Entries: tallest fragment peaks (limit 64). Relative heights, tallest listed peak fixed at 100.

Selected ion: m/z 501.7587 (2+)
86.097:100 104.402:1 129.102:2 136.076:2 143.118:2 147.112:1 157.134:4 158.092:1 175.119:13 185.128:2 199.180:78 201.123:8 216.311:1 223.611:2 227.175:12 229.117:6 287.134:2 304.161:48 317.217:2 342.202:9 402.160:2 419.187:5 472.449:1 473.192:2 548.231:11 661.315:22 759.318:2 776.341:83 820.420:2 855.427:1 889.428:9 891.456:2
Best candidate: LIDIEDER [99%]
Formula: C42H71N11O17
Calculated mass: 1001.5029 Da
Cleavages seen: 7 of 7
Protein match: 40S ribosomal protein S6 (BJF96_g298, A0A366NXJ3)
Location: 15-22
Residues whose order the peaks leave open: none
Peak identities: y1 at 175.119, y2 at 304.161, y3 at 419.187, y4 at 548.231, y5 at 661.315, y6 at 776.341, y7 at 889.428, b2 at 227.175, b3 at 342.202, y1-NH3 at 158.092, y2-NH3 at 287.134, y3-NH3 at 402.160, y6-NH3 at 759.318, a2 at 199.180, internal-ID-CO at 201.123, internal-ID at 229.117, imm L/I at 86.097

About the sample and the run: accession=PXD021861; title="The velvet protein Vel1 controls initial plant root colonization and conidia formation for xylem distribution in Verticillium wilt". The biological source of the sample is Verticillium dahliae JR2. Sample conditions: strain: JR2; material: mycelium; medium: potato dextrose medium; time: 72 h growth; extract: GFP-Trap affinity pull-down. Proteolysis: trypsin. The instrument was Q Exactive HF. Fragments with a clear isotope pattern were recalculated as singly charged ions.